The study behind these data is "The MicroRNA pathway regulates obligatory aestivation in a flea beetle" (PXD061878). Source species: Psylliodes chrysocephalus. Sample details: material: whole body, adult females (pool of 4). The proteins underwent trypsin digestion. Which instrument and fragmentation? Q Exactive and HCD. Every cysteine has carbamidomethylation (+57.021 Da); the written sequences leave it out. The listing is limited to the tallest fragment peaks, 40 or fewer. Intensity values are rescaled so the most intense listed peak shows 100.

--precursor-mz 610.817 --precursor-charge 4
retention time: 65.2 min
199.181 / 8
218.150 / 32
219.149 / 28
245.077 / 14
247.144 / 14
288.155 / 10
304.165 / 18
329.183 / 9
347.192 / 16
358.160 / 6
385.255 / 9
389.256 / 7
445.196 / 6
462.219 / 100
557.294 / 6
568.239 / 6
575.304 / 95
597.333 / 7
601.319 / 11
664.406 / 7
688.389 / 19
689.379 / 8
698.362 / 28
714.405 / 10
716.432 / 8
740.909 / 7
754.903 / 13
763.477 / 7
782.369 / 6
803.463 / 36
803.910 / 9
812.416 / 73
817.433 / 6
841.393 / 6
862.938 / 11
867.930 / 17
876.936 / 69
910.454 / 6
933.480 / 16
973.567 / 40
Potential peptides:
- KLETELQTLHSDLDELLN[Deamidated]EAK	almost certain, 99%
Chemical formula: C105H174N26O40 | Calculated mass: 2439.2381 Da | Intensity explained: 71% | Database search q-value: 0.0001 | Organism: Psylliodes chrysocephalus | Residues the ladder does not order: K1-E5, Q7-H10, S11-D12, A20-K21
Ions assigned:
199.181 / 8 [unknown]
218.150 / 32 [y2]
219.149 / 28 [unknown]
245.077 / 14 [internal-DE]
247.144 / 14 [unknown]
288.155 / 10 [y5++]
304.165 / 18 [unknown]
329.183 / 9 [y3-H2O]
347.192 / 16 [y3]
358.160 / 6 [internal-LDE]
385.255 / 9 [unknown]
389.256 / 7 [unknown]
445.196 / 6 [y4-NH3]
462.219 / 100 [y4]
557.294 / 6 [y5-H2O]
568.239 / 6 [unknown]
575.304 / 95 [y5]
597.333 / 7 [b10++]
601.319 / 11 [b5]
664.406 / 7 [unknown]
688.389 / 19 [y6]
689.379 / 8 [unknown]
698.362 / 28 [b12++]
714.405 / 10 [b6]
716.432 / 8 [unknown]
740.909 / 7 [unknown]
754.903 / 13 [b13++]
763.477 / 7 [unknown]
782.369 / 6 [unknown]
803.463 / 36 [unknown]
803.910 / 9 [b14-NH3++]
812.416 / 73 [b14++]
817.433 / 6 [y7]
841.393 / 6 [unknown]
862.938 / 11 [unknown]
867.930 / 17 [b15-H2O++]
876.936 / 69 [b15++]
910.454 / 6 [unknown]
933.480 / 16 [b16++]
973.567 / 40 [unknown]